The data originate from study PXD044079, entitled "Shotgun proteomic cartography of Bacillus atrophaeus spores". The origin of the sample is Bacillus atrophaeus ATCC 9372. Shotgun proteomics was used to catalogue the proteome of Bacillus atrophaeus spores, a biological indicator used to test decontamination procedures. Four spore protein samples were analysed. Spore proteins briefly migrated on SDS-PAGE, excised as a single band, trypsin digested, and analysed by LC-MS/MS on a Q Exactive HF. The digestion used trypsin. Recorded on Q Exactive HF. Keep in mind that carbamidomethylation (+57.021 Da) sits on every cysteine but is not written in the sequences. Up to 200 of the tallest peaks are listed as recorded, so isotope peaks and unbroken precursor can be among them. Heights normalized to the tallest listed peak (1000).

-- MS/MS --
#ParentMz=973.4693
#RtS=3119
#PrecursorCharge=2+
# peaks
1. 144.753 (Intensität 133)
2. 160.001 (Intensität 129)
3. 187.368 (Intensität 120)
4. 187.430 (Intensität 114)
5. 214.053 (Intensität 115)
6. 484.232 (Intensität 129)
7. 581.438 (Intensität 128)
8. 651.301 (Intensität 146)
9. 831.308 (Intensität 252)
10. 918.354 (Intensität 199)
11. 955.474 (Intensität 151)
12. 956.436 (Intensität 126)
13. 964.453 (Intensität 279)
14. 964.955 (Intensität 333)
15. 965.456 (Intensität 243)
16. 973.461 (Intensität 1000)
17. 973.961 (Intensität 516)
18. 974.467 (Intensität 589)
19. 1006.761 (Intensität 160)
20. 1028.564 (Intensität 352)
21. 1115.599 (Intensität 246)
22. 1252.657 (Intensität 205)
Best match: ESNESFHSPALSQANTVK
Match confidence: weak
Observed mass: 1944.924 Da
Peaks accounted for:
- 1028.564: y_10
- 1115.599: y_11 +S
- 1252.657: y_12 +H
- 918.354: b_8
- 964.453: parent-H2O(2+)
- 973.461: parent(2+)
- 964.955: parent-H2O(2+)+i
- 965.456: parent-H2O(2+)+2i
- 973.961: parent(2+)+i
- 974.467: parent(2+)+2i